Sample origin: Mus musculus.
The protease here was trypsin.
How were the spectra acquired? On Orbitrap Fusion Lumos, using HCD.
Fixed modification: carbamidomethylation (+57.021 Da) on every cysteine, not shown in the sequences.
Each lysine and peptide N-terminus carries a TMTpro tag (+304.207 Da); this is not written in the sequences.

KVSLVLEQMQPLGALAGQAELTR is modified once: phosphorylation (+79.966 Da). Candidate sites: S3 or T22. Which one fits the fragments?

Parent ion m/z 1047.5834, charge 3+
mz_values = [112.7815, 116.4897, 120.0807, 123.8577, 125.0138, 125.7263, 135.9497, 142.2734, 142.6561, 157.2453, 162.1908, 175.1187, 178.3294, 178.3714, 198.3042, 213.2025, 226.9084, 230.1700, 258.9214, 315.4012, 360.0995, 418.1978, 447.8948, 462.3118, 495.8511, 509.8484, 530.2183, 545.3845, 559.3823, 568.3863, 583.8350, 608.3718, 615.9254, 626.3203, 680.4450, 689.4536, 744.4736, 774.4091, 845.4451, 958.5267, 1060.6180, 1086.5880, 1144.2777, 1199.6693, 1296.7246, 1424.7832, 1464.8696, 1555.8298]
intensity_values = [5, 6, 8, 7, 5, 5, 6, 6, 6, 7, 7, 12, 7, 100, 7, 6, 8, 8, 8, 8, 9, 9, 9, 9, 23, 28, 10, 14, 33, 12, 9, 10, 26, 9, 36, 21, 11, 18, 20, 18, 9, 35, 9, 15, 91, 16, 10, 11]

With the modification at S3, the peptide reads KVS[+79.9663]LVLEQMQPLGALAGQAELTR. The ions y8 at 845.4451, y11 at 1086.5880 and y13 at 1296.7246 fit S3 and not T22.

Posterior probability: 0.99
What each peak is: 175.1187 -> y1, 774.4091 -> y7, 845.4451 -> y8, 958.5267 -> y9, 1086.5880 -> y11, 1199.6693 -> y12, 1296.7246 -> y13, 1424.7832 -> y14, 1555.8298 -> y15, 608.3718 -> b5(2+), 509.8484 -> b4-H3PO4(2+), 559.3823 -> b5-H3PO4(2+), 615.9254 -> b6-H3PO4(2+), 680.4450 -> b7-H3PO4(2+), 744.4736 -> b8-H3PO4(2+)